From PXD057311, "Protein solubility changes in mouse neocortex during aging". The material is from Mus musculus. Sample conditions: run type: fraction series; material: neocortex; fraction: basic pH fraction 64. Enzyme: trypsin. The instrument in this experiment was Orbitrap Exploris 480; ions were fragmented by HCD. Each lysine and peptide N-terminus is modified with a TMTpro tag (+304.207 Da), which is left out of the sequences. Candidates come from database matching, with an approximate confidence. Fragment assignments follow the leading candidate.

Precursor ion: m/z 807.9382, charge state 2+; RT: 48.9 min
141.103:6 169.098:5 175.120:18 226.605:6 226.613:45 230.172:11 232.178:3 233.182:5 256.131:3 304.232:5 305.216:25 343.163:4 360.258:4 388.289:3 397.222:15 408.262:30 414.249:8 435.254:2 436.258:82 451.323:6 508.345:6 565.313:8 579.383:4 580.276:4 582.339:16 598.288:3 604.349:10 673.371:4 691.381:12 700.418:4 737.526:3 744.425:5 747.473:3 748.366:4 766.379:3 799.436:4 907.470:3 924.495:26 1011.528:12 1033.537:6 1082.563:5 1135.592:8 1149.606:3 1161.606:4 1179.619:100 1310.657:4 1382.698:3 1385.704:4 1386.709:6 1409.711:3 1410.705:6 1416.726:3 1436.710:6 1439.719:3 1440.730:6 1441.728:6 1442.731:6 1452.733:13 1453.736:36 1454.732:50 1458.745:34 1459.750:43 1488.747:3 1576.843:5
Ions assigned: y(1) at 175.120 | y(4) at 414.249 | y(6) at 582.339 | y(10) at 924.495 | y(11) at 1011.528 | y(12) at 1082.563 | y(13) at 1179.619 | b(1) at 436.258 | b(3) at 604.349 | b(4) at 691.381 | b(8) at 1033.537 | y(4)-NH3 at 397.222 | y(6)-NH3 at 565.313 | y(10)-NH3 at 907.470 | y(13)-H2O at 1161.606 | b(4)-H2O at 673.371 | a(1) at 408.262 | int(PA-CO) at 141.103 | int(PA) at 169.098 | int(PAS) at 256.131 | int(ASPS) at 343.163 | cleaved tag at 305.216
Top candidate: MPASPSGTPAPAAR, probability 99%
Modifications: only the fixed ones; Formula: C63[13C]7H116N18[15N]2O21S; Monoisotopic mass: 1613.8520 Da; Precursor error: +6.1 ppm; Backbone bonds with an ion: 7 of 13; Protein match: Nephrocystin-4 (Nphp4, P59240); Location: 472-485; Measured neutral mass: 1613.862 Da